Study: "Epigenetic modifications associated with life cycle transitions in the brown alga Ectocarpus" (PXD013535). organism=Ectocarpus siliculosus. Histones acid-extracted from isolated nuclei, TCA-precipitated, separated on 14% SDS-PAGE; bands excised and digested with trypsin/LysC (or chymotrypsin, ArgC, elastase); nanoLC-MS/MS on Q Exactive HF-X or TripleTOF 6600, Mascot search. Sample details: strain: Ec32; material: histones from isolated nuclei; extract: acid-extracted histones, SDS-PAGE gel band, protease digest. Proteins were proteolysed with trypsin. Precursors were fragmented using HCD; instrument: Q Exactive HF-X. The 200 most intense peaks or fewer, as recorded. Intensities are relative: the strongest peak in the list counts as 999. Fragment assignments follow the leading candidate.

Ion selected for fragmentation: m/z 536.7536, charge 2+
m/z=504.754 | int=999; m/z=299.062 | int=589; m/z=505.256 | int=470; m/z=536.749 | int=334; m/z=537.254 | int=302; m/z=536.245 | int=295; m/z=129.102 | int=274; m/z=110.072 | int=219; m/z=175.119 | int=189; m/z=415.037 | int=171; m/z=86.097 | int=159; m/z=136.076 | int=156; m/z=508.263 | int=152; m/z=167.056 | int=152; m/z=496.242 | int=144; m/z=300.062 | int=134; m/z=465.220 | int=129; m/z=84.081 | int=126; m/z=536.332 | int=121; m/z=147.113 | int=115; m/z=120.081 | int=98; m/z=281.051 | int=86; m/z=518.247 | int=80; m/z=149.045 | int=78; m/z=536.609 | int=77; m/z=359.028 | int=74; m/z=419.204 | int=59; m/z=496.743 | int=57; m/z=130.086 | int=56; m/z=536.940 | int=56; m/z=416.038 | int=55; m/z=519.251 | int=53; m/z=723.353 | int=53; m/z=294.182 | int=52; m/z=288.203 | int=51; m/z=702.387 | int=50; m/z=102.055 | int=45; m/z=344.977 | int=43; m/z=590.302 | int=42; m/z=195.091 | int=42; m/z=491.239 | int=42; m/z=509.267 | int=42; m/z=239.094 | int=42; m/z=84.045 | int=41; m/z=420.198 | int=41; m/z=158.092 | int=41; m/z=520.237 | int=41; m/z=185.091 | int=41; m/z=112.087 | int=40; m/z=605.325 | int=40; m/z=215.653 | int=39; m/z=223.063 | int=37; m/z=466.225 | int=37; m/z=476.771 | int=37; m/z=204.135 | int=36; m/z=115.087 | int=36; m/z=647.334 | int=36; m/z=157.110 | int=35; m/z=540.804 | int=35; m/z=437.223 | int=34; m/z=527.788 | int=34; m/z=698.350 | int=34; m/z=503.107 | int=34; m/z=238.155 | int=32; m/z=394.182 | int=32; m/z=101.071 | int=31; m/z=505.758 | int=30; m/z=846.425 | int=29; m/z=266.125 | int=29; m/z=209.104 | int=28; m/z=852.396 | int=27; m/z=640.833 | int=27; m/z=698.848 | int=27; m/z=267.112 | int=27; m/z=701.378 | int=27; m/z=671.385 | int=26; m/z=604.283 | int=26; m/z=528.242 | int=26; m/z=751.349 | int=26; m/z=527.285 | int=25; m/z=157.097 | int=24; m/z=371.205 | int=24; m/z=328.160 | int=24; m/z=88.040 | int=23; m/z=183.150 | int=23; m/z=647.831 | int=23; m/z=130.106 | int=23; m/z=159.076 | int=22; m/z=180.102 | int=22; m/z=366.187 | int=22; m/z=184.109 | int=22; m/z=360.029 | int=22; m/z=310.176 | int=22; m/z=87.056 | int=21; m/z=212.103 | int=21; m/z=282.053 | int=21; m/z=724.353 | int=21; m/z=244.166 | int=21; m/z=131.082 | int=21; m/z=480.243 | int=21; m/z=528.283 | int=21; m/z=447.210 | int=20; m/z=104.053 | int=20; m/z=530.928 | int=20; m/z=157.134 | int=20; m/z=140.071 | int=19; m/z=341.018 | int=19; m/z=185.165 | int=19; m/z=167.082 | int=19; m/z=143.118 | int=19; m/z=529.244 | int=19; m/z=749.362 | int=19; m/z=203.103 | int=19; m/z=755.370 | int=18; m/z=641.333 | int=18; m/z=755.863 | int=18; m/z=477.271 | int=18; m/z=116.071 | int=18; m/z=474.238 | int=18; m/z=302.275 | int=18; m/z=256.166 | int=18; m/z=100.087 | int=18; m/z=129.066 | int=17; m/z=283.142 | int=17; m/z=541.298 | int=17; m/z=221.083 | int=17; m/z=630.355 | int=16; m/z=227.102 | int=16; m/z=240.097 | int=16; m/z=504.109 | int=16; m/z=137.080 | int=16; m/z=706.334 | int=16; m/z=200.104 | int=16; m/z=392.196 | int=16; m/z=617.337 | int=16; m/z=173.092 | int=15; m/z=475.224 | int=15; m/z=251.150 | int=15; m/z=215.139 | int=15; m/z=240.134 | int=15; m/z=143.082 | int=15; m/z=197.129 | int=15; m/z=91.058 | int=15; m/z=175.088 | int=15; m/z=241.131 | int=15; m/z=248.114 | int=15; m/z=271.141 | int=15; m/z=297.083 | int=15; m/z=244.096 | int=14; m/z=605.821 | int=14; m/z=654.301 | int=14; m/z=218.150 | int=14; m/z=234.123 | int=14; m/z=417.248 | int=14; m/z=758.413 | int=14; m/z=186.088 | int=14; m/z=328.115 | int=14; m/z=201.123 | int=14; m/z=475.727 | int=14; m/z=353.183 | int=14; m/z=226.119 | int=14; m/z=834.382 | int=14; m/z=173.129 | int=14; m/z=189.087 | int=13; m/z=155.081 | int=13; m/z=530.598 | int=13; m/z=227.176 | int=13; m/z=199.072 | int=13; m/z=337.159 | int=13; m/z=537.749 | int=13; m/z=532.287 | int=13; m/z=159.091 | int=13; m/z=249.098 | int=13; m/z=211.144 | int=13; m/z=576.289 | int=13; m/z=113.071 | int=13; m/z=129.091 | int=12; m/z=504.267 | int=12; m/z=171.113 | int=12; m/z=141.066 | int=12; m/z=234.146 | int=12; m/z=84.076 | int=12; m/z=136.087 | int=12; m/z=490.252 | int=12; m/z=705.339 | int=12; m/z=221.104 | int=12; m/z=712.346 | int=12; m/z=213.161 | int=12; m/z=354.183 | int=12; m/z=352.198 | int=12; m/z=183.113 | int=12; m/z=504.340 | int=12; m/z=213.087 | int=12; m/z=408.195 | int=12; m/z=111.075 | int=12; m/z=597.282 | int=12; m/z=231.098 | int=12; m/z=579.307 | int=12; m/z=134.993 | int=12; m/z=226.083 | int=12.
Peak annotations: y1 +R = 175.119, y5 = 654.301, b3 +RFD = 419.204, b5 +AN = 604.283, b6 +F = 751.349, y1-H2O = 157.110, y1-NH3 = 158.092, y5-CH4SO = 590.302, y7-CH4SO = 852.396, a5 = 576.289, a6 = 723.353, precursor-CH4SO 2+ = 504.754, precursor-NH3 2+ = 528.242, precursor 2+ = 536.749, imm(N) = 87.056, imm(D) = 88.040, imm(M) = 104.053, imm(R-NH3) = 112.087, imm(F) = 120.081, precursor-CH4SO 2+ isotope = 505.256, precursor-CH4SO 2+ 2nd isotope = 505.758, precursor 2+ isotope = 537.254, a6 isotope = 724.353
Top hit: RFDANFM(ox)R
Match confidence: 90%
Modifications: oxidation on M7; Chemical formula: C46H69N15O13S; Monoisotopic mass: 1071.4920 Da; Explained intensity: 30%; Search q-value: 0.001; Protein match: Inositol 2-dehydrogenase (Esi_0022_0162, D8LIK6); Organism: Ectocarpus siliculosus; Neutral mass: 1071.493 Da